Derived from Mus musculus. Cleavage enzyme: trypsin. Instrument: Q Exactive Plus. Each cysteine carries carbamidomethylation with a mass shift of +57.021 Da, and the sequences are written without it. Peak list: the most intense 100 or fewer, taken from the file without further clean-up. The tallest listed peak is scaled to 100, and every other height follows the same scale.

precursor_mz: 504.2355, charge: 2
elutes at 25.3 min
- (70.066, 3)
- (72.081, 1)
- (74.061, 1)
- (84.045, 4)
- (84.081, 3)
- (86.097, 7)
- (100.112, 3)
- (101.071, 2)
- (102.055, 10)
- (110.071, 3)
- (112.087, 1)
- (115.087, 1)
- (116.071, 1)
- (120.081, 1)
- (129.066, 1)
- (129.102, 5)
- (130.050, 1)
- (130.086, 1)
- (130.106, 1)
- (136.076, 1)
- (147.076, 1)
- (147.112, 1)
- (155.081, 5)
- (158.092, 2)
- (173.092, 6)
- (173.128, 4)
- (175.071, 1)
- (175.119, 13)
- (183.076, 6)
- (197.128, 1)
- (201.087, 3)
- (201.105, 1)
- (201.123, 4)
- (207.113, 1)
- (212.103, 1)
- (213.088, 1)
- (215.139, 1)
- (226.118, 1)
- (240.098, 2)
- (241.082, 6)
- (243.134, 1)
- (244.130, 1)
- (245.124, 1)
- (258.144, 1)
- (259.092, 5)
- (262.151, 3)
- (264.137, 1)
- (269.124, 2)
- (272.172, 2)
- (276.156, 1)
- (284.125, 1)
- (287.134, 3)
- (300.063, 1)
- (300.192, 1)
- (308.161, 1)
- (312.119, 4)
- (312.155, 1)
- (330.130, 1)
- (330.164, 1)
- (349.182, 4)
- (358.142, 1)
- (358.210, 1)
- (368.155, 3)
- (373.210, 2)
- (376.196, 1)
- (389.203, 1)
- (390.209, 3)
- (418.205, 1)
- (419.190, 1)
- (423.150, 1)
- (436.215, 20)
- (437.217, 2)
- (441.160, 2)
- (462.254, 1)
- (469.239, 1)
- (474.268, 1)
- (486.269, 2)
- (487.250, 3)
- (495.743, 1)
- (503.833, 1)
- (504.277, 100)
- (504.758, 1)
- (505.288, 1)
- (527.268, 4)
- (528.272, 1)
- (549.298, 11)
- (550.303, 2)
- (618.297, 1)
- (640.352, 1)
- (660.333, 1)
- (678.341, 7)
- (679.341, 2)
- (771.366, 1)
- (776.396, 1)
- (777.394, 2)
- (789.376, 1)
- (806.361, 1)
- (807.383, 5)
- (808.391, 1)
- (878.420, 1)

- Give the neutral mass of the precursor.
  The value is 1006.456 Da, the product of (m/z − 1.00728) and 2.

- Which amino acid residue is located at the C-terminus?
  Residue: arginine (R).

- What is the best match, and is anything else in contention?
    EAEEISSSR: high, 99%

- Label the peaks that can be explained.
  84.045 -> imm E-H2O, 86.097 -> imm L/I, 102.055 -> a1, 112.087 -> imm R-NH3, 147.076 -> internal-SS-CO, 158.092 -> y1-NH3, 173.092 -> a2, 173.128 -> internal-IS-CO, 175.071 -> internal-SS, 175.119 -> y1, 183.076 -> b2-H2O, 201.087 -> b2, 201.123 -> internal-IS, 215.139 -> internal-EI-CO, 241.082 -> internal-EE-H2O, 243.134 -> internal-EI, 245.124 -> y2-NH3, 259.092 -> internal-EE, 262.151 -> y2, 312.119 -> b3-H2O, 312.155 -> internal-EIS-H2O, 330.130 -> b3, 330.164 -> internal-EIS, 349.182 -> y3, 418.205 -> y4-H2O, 419.190 -> y4-NH3, 436.215 -> y4, 437.217 -> y4 isotope, 441.160 -> b4-H2O, 549.298 -> y5, 550.303 -> y5 isotope, 660.333 -> y6-H2O, 678.341 -> y6, 679.341 -> y6 isotope, 789.376 -> y7-H2O, 807.383 -> y7, 808.391 -> y7 isotope, 878.420 -> y8

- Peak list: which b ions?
  b2 and b3.

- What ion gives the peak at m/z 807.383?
  For m/z 807.383, the assignment is y7: the last 7 residues (EEISSSR), charge 1+.

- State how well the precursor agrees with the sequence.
  Compared with the calculated m/z (504.2356), the error amounts to -0.3 ppm.

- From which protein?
  Conserved oligomeric Golgi complex subunit 8 (Cog8, Q9JJA2), residues 137 to 145.